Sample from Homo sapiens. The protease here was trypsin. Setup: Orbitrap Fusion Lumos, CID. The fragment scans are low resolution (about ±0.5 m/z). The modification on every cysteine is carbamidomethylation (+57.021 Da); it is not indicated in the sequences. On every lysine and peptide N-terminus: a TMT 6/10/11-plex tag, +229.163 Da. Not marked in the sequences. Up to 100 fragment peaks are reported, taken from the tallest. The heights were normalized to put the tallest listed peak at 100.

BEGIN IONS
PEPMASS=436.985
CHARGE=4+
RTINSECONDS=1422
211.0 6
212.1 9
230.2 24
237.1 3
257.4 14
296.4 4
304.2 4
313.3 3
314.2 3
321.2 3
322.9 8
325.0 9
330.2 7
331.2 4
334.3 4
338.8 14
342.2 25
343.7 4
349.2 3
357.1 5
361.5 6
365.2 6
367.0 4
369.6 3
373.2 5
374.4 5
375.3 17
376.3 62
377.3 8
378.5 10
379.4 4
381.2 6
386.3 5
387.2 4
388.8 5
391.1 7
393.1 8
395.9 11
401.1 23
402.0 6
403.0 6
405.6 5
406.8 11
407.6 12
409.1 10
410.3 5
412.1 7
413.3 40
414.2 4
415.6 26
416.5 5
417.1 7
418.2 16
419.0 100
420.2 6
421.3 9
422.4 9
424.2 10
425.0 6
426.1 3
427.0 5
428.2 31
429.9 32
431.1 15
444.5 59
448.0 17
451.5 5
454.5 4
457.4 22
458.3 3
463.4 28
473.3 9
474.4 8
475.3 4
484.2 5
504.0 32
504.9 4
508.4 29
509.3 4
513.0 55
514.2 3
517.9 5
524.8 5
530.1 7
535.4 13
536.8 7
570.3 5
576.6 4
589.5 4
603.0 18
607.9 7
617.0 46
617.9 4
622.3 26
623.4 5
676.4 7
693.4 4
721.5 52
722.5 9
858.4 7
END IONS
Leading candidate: YDNVHPNYHK - 0.99
Formula: C74[13C]8H119N19[15N]2O21 | Theoretical neutral mass: 1743.9098 Da | Explained intensity: 40% | Protein's organism: Homo sapiens | Termini: one end was not made by the enzyme | Residues whose order the peaks leave open: Y1-D2
Peak assignments: 376.3 y1+; 257.4 y2++; 338.8 y3++; 395.9 y4++; 444.5 y5++; 513.0 y6++; 413.3 y8+++; 508.4 b2+; 622.3 b3+; 721.5 b4+; 858.4 b5+; 429.9 b5++; 535.4 b7++; 617.0 b8++; 457.4 b9+++; 377.3 y1+ isotope; 509.3 b2+ isotope; 623.4 b3+ isotope; 722.5 b4+ isotope